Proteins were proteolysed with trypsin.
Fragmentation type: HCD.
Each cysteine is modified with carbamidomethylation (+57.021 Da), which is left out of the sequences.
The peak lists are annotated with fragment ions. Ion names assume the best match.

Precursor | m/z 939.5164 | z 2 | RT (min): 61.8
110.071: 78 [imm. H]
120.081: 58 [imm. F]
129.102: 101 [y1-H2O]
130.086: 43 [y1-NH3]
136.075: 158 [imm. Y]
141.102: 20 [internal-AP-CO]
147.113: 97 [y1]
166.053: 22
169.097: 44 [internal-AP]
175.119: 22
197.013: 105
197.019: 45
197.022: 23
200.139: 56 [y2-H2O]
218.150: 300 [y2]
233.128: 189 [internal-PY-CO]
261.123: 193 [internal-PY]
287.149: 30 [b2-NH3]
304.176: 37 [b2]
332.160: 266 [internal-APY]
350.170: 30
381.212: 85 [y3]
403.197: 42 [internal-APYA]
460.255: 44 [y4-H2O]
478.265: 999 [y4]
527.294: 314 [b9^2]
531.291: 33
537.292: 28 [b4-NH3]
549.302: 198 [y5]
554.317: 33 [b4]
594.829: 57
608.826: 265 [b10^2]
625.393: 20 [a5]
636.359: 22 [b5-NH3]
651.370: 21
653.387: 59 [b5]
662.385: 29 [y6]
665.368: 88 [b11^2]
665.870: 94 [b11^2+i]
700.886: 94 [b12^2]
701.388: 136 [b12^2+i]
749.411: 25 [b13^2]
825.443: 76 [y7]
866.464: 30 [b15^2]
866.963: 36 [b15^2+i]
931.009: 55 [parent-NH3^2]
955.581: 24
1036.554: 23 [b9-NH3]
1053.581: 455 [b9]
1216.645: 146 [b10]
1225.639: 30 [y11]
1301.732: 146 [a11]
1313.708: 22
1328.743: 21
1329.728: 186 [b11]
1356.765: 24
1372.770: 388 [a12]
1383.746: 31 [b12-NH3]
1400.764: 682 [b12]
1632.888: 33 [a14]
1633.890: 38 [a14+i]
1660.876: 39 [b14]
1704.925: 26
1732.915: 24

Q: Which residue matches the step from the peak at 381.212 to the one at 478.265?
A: Gap 97.053: proline (P), residue mass 97.053.

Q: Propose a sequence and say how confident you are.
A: FRLHVTALDYLAPYAK, 99%